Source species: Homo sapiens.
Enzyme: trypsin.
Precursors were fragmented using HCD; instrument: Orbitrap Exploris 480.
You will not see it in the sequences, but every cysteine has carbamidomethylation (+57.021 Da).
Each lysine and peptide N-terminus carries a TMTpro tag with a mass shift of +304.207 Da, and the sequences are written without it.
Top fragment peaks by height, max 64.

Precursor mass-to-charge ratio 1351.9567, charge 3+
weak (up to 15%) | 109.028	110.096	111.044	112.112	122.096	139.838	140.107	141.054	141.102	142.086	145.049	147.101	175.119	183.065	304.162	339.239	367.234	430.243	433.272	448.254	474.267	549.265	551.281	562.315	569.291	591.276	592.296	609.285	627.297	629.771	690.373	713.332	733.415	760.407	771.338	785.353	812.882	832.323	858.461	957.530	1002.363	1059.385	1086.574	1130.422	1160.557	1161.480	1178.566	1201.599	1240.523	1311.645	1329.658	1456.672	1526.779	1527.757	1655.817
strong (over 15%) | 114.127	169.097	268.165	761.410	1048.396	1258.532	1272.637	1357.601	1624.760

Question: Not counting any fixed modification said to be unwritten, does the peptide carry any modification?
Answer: Reportable modification: yes; phosphorylation on Y30.

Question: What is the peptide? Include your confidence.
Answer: QEQAPVEDAGPTGANEDDSDVPAVVPLSEY[+79.9663]DAVER (confidence 99%)

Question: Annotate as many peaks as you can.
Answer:
141.102	internal-AP-CO
169.097	internal-AP
175.119	y1
268.165	internal-APV
304.162	y2
367.234	internal-VPAV
433.272	b1
474.267	y4
562.315	b2
629.771	y10++
690.373	b3
733.415	a4
761.410	b4
812.882	y14++
832.323	y6
858.461	b5
957.530	b6
1048.396	y8
1086.574	b7
1161.480	y9
1201.599	b8
1240.523	y10-H2O
1258.532	y10
1272.637	b9
1311.645	b10-H2O
1329.658	b10
1357.601	y11
1456.672	y12
1527.757	b12
1624.760	y14
1655.817	b14

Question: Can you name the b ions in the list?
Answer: b1, b2, b3, b4, b5, b6, b7, b8, b9, b10, b12 and b14.

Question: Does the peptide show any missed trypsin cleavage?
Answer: No, none.

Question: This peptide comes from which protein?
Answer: A-kinase anchor protein 12 (AKAP12, Q02952), residues 823 to 857.